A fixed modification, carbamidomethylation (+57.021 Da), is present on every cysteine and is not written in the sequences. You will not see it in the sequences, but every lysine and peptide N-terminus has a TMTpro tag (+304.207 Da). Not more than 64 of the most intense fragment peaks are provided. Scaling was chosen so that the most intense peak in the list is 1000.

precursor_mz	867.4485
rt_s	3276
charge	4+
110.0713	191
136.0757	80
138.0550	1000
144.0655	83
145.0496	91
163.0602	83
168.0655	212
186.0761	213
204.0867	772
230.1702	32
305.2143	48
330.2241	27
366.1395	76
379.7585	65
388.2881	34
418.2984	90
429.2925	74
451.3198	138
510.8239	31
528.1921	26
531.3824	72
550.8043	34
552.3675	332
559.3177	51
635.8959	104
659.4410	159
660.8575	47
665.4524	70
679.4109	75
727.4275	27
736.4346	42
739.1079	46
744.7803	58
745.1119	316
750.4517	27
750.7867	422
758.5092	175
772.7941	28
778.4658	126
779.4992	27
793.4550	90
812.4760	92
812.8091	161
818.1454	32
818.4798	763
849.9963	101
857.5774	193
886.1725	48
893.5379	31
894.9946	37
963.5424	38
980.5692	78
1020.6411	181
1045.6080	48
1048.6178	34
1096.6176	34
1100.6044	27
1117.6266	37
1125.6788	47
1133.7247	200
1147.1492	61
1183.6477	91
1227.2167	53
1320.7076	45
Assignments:
110.0713,imm H
136.0757,imm Y
138.0550,HexNAc fragment oxonium
144.0655,HexNAc fragment oxonium
168.0655,HexNAc-2H2O oxonium
186.0761,HexNAc-H2O oxonium
204.0867,HexNAc oxonium
305.2143,cleaved tag
366.1395,HexHexNAc oxonium
418.2984,b1
451.3198,y1
528.1921,Hex2HexNAc oxonium
531.3824,b2
550.8043,y7-17^2+
552.3675,y2
559.3177,y7^2+
635.8959,b8^2+
659.4410,b3
665.4524,y3
679.4109,b9^2+
727.4275,b10-18^2+
736.4346,b10^2+
750.7867,Y0^3+
758.5092,b4
779.4992,y4
793.4550,b11^2+
818.4798,Y1^3+
849.9963,b12^2+
857.5774,b5
886.1725,Y2^3+
893.5379,y5
963.5424,y6-17
980.5692,y6
1020.6411,b6
1100.6044,y7-17
1117.6266,y7
1125.6788,Y0^2+
1133.7247,b7
1227.2167,Y1^2+
ID: LLQVVYLHSNN[+1216.4229]ITK [90%]
Mods: an N-glycan of composition HexNAc2Hex5 on N11
Calculated mass: 3465.7621 Da
Mass error: +0.8 ppm
Matched intensity: 79%
Backbone bonds with an ion: 13 of 13
Protein match: Biglycan (BGN, P21810)
Taxon: Homo sapiens

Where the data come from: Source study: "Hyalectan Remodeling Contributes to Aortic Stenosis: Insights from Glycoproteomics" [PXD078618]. Sample origin: Homo sapiens. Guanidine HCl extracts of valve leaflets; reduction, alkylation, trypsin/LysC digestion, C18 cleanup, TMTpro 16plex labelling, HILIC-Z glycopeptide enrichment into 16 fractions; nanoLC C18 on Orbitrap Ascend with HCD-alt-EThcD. Sample conditions: material: aortic valve leaflet; extract: guanidine HCl extract, glycopeptide enriched (HILIC-Z); multiplexed groups: control valve, noncalcified and calcified regions of diseased valve, pooled reference. The digest was prepared with trypsin. Mass spectrometer Orbitrap Ascend, fragmentation HCD.